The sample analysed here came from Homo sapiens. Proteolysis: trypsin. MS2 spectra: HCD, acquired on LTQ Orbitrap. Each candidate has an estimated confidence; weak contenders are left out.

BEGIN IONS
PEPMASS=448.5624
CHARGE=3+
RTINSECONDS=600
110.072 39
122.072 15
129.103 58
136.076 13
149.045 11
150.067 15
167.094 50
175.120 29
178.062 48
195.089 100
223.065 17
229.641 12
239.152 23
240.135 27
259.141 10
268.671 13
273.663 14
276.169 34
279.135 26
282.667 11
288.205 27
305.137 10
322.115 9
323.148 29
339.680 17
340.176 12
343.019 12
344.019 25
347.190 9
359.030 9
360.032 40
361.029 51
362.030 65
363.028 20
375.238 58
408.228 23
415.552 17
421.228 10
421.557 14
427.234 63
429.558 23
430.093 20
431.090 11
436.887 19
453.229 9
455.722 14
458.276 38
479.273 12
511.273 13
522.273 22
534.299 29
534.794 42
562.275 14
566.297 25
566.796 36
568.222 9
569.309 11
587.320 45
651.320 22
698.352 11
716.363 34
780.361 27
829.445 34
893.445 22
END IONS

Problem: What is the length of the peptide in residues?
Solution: 11 residues in total.

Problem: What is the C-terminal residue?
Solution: Arginine (R)

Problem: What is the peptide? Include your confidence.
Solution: GHQKLEEM(ox)VTR
Est. probability: 99%

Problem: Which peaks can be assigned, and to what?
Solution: 110.072 [immonium H] | 167.094 [a2] | 175.120 [y1] | 195.089 [b2] | 259.141 [y2-17] | 273.663 [b5-18^2] | 276.169 [y2] | 282.667 [b5^2] | 305.137 [b3-18] | 323.148 [b3] | 347.190 [b6^2] | 375.238 [y3] | 427.234 [prec-64^3] | 429.558 [y10^3] | 458.276 [y4-64] | 479.273 [y8-64^2] | 511.273 [y8^2] | 522.273 [y4] | 566.297 [y9-18^2] | 566.796 [y9-17^2] | 587.320 [y5-64] | 651.320 [y5] | 716.363 [y6-64] | 780.361 [y6] | 829.445 [y7-64] | 893.445 [y7]